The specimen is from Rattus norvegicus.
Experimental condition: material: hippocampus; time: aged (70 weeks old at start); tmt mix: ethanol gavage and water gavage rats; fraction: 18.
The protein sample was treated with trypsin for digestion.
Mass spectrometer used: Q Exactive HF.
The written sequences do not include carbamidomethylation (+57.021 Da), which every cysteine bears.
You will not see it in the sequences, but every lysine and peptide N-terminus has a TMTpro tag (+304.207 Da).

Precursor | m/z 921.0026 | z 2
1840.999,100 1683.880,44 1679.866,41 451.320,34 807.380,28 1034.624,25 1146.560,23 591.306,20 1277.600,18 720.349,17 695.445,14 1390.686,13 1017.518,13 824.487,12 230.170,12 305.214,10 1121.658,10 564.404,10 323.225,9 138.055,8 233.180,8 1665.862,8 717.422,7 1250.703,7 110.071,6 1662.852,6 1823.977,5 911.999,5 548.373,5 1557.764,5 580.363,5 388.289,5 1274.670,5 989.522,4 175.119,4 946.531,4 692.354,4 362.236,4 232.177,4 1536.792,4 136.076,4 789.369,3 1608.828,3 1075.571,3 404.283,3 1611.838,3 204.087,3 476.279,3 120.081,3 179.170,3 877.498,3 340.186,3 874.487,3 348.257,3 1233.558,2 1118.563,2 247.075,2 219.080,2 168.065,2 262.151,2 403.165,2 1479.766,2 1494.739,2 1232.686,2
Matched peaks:
| m/z | ion |
|---|---|
| 451.320 | y1 |
| 564.404 | y2 |
| 695.445 | y3 |
| 824.487 | y4 |
| 1034.624 | y6 |
| 1121.658 | y7 |
| 1250.703 | y8 |
| 1479.766 | y10 |
| 362.236 | b1 |
| 476.279 | b2 |
| 591.306 | b3 |
| 720.349 | b4 |
| 807.380 | b5 |
| 1017.518 | b7 |
| 1146.560 | b8 |
| 1277.600 | b9 |
| 1390.686 | b10 |
| 1232.686 | y8-H2O |
| 789.369 | b5-H2O |
| 692.354 | a4 |
| 989.522 | a7 |
| 1118.563 | a8 |
| 911.999 | parent-H2O^2+ |
| 1840.999 | parent |
| 340.186 | internal PIE |
| 305.214 | cleaved tag |
Candidate sequences:
#1 GNDESPIEMIK [near certain, 99%]
Mods: only the fixed ones
Theoretical neutral mass: 1839.9897 Da
Matched intensity: 61%
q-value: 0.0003
Precursor neutral mass: 1839.991 Da
Residues the ladder does not order: P6-I7